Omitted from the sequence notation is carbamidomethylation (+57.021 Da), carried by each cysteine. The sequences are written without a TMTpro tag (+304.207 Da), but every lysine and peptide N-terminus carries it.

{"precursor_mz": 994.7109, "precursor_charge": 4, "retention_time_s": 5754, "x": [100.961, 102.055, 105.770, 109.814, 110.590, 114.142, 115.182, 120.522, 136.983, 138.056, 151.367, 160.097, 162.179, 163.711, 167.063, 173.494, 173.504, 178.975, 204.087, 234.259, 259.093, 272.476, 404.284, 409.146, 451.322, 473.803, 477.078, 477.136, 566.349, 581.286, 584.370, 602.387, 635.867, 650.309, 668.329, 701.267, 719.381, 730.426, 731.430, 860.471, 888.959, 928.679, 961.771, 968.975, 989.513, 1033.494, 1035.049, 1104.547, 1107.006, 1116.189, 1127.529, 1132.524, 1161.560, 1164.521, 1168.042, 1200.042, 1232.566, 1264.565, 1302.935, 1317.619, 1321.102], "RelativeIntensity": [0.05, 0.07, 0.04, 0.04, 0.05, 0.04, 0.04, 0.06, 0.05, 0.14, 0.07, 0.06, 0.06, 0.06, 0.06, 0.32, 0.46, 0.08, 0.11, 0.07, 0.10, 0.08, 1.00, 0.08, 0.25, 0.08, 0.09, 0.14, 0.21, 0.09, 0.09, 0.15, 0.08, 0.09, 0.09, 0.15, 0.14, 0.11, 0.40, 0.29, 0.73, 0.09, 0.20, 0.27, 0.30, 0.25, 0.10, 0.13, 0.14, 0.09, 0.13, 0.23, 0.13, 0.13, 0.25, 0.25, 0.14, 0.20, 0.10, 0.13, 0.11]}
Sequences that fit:
1. VPTEEEDGSSLEADM(+15.99)ECPNQRPTESSDVDK [99%]
Mods: oxidation on M15; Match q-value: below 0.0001; From protein: Heat shock protein 105 kDa (Hsph1, Q61699); Neutral mass: 3974.814 Da; Residues the ladder does not order: P2-T3, P18-Q20, R21-V28
Assignments:
- 102.055: immonium E
- 259.093: EE internal
- 404.284: b(1)
- 451.322: y(1)
- 566.349: y(2)
- 584.370: b(3)-H2O
- 602.387: b(3)
- 701.267: PTEEED internal
- 719.381: y(10)++
- 731.430: b(4)
- 860.471: b(5)
- 888.959: y(13)++
- 968.975: y(14)++
- 989.513: b(6)
- 1033.494: y(15)++
- 1104.547: b(7)
- 1107.006: y(16)++
- 1132.524: y(17)-CH4SO++
- 1161.560: b(8)
- 1164.521: y(17)++
- 1168.042: y(18)-CH4SO++
- 1200.042: y(18)++
- 1232.566: y(19)-CH4SO++
- 1264.565: y(19)++
- 1317.619: b(10)-H2O
- 1321.102: y(20)++

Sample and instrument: Taxon: Mus musculus. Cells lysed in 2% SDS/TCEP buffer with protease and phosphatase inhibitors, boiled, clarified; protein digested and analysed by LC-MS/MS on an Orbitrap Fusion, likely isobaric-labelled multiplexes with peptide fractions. Proteolysis was carried out with trypsin. Instrument: Orbitrap Fusion, HCD.